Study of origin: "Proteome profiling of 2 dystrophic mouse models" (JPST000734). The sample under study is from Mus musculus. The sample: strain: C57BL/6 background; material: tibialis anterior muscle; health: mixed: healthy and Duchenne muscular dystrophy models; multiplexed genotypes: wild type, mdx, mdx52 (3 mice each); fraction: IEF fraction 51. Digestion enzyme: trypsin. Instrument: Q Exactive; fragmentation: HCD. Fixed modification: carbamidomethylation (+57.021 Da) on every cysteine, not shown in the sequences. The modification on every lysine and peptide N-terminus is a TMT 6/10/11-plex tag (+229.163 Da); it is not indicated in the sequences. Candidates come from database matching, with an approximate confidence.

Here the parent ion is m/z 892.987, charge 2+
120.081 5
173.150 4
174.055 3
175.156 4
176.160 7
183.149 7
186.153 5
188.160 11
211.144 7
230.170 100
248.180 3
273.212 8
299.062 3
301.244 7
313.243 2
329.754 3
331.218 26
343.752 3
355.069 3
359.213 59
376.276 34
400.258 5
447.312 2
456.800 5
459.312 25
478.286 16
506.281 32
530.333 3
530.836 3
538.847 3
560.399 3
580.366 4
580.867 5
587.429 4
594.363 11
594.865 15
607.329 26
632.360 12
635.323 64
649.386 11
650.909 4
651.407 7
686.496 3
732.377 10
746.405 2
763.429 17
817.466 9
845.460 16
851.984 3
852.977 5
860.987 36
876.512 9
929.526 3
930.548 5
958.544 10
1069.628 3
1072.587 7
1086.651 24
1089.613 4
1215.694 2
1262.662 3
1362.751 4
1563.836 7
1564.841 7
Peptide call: EFEPLLNW(kyn)M(ox)K - strong, 90%
Calculated monoisotopic mass: 1783.9584 Da; Matched intensity: 74%; Bond coverage: 9 of 9; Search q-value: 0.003; Species: Mus musculus; Order taken from the database: none
Explained peaks: immonium F at 120.081 | internal PL-CO at 183.149 | internal PL at 211.144 | tag ion at 230.170 | a_1 at 331.218 | b_1 at 359.213 | y_1 at 376.276 | y_2-CH4SO at 459.312 | a_2 at 478.286 | b_2 at 506.281 | a_3 at 607.329 | b_3 at 635.323 | y_3-CH4SO at 649.386 | b_4 at 732.377 | y_4-CH4SO at 763.429 | a_5 at 817.466 | b_5 at 845.460 | prec-CH4SO^2 at 860.987 | y_5-CH4SO at 876.512 | a_6 at 930.548 | b_6 at 958.544 | b_7 at 1072.587 | y_7-CH4SO at 1086.651 | y_8-CH4SO at 1215.694 | b_8 at 1262.662